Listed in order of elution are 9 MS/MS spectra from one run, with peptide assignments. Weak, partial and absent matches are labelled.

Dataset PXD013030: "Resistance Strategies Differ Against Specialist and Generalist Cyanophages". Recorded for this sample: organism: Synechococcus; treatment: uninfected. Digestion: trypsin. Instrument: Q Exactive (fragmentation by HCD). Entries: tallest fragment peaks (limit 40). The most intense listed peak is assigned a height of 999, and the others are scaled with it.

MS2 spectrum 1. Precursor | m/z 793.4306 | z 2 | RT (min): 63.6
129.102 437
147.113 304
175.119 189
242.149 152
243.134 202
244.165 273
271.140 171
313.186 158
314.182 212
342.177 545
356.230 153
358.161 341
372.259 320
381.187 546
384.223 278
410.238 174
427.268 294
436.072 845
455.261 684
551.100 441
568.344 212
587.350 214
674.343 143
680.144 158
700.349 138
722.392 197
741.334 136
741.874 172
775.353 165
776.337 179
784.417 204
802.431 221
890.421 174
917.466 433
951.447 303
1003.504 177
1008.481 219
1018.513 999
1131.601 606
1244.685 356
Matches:
1. AAAGALITN[+0.9840]TNSQPKK | strong, 90%
2. AAAGALITNTN[+0.9840]SQPKK | very weak, 5%
The peaks do not settle the modification site.
Ions assigned under the best match:
147.113 y(1)
372.259 y(3)
587.350 y(5)
917.466 y(8)
1018.513 y(9)
1131.601 y(10)
1244.685 y(11)
722.392 y(14)++
271.140 b(4)
342.177 b(5)
455.261 b(6)
568.344 b(7)
784.417 b(9)
129.102 y(1)-H2O
314.182 a(5)
427.268 a(6)
242.149 GAL internal
313.186 AGAL internal

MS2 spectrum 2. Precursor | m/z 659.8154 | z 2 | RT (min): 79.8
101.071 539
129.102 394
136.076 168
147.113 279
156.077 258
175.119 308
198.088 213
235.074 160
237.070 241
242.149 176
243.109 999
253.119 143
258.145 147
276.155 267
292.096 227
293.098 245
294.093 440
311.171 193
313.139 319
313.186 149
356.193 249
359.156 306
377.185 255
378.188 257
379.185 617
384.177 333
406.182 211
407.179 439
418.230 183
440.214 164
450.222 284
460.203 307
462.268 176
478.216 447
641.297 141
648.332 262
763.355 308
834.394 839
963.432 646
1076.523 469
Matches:
1. [+57.0215]-ANLEADADVTSR | moderate, 65%
Ions assigned:
175.119 y(1)
462.268 y(4)
648.332 y(6)
763.355 y(7)
834.394 y(8)
963.432 y(9)
1076.523 y(10)
243.109 b(2)
356.193 b(3)
101.071 a(1)

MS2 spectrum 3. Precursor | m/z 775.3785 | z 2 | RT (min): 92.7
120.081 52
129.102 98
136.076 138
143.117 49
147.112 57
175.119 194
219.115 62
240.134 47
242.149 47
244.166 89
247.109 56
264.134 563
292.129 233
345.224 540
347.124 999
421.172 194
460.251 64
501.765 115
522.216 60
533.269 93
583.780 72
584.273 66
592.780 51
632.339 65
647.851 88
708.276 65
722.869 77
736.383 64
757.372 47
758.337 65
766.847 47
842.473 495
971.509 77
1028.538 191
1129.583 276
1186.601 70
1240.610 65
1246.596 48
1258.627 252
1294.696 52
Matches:
1. [+57.0215]-AYETGEPIVQETR | moderate, 65%
Ions assigned:
175.119 y(1)
533.269 y(4)
632.339 y(5)
842.473 y(7)
971.509 y(8)
1028.538 y(9)
1129.583 y(10)
1258.627 y(11)
292.129 b(2)
421.172 b(3)
522.216 b(4)
1240.610 y(11)-H2O
264.134 a(2)
136.076 Imm-Y

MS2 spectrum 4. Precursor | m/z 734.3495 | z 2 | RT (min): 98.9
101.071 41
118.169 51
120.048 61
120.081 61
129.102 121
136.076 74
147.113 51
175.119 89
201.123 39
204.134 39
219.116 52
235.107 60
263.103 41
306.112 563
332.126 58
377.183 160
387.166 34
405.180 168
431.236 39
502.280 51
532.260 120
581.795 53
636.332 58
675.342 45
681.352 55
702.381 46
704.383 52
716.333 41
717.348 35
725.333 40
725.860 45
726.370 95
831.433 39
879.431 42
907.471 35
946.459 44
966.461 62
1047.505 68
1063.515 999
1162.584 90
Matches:
1. TGM[+15.9949]VPSGWSATTTR | strong, 90%
Ions assigned:
175.119 y(1)
636.332 y(6)
879.431 y(8)
966.461 y(9)
1063.515 y(10)
532.260 y(10)++
1162.584 y(11)
581.795 y(11)++
306.112 b(3)
405.180 b(4)
387.166 b(4)-H2O
377.183 a(4)

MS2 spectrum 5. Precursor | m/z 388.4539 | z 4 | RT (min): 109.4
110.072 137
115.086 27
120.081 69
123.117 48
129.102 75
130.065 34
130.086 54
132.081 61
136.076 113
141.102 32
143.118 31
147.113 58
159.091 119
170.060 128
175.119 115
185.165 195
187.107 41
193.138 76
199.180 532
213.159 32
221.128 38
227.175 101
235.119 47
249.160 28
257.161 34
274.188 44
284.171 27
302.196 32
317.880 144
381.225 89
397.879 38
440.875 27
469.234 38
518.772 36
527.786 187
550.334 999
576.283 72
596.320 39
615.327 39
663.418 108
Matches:
1. VIWDVGHQAYPHK via the M+1 peak | very strong, 98%
Ions assigned:
147.113 y(1)
284.171 y(2)
381.225 y(3)
615.327 y(5)
469.234 y(8)++
518.772 y(9)++
576.283 y(10)++
213.159 b(2)
129.102 y(1)-H2O
130.086 y(1)-NH3
185.165 a(2)
110.072 Imm-H
136.076 Imm-Y
159.091 Imm-W

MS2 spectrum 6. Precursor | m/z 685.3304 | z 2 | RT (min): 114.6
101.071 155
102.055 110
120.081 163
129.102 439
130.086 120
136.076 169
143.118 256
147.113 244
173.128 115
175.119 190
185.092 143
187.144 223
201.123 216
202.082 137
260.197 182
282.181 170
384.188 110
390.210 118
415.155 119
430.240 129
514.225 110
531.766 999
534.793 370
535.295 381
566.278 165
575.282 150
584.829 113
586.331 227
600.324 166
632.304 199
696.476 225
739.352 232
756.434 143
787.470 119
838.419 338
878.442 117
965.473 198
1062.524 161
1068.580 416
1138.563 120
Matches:
1. [+57.0215]-SSNSVVYWGTGR | very weak, 35%
Ions assigned:
175.119 y(1)
390.210 y(4)
739.352 y(6)
838.419 y(7)
1138.563 y(10)
415.155 b(4)-H2O
514.225 b(5)-H2O
136.076 Imm-Y

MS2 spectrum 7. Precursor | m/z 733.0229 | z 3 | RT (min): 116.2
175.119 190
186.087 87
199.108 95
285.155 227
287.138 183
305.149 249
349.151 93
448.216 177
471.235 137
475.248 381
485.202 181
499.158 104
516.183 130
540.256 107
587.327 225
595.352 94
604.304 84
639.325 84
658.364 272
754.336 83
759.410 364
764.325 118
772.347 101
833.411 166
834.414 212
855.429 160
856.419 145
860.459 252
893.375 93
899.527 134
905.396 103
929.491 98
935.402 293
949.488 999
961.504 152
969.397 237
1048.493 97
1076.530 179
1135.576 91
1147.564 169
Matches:
1. DDGKAPTSYIADTTTANAQVR via the M+2 peak | very strong, 99%
Ions assigned:
175.119 y(1)
587.327 y(5)
658.364 y(6)
759.410 y(7)
860.459 y(8)
961.504 y(9)
1076.530 y(10)
1147.564 y(11)
772.347 b(8)
935.402 b(9)
1048.493 b(10)
754.336 b(8)-H2O

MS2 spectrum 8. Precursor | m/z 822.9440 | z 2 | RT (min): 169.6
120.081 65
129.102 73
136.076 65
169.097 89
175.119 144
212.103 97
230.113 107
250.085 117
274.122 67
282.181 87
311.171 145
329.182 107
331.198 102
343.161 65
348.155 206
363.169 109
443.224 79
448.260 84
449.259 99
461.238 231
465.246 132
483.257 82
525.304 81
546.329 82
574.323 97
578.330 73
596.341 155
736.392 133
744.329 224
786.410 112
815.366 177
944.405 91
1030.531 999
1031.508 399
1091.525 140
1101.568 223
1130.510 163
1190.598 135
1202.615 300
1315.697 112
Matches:
1. GATVLTAPFPLGAEGSR via the M+1 peak | strong, 90%
Ions assigned:
175.119 y(1)
786.410 y(8)
1030.531 y(10)
1101.568 y(11)
1202.615 y(12)
1315.697 y(13)
230.113 b(3)
329.182 b(4)
212.103 b(3)-H2O
311.171 b(4)-H2O
525.304 b(6)-H2O
596.341 b(7)-H2O
169.097 AP internal
120.081 Imm-F

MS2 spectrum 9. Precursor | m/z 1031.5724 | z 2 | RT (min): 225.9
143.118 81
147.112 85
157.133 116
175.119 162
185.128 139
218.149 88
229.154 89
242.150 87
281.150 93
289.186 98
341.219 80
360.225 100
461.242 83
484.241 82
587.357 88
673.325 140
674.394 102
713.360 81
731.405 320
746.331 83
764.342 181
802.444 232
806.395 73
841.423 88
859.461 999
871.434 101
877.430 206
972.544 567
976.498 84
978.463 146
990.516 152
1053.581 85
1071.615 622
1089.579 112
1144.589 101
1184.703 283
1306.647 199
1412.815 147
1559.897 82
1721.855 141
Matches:
1. AIESTFDLIVLGAGSGGLAAAK via the M+1 peak | strong, 90%
Ions assigned:
147.112 y(1)
218.149 y(2)
289.186 y(3)
360.225 y(4)
587.357 y(7)
674.394 y(8)
731.405 y(9)
802.444 y(10)
859.461 y(11)
972.544 y(12)
1071.615 y(13)
1184.703 y(14)
1412.815 y(16)
1559.897 y(17)
185.128 b(2)
764.342 b(7)
877.430 b(8)
990.516 b(9)
1089.579 b(10)
484.241 b(5)-H2O
746.331 b(7)-H2O
157.133 a(2)
242.150 LGA internal
341.219 VLGA internal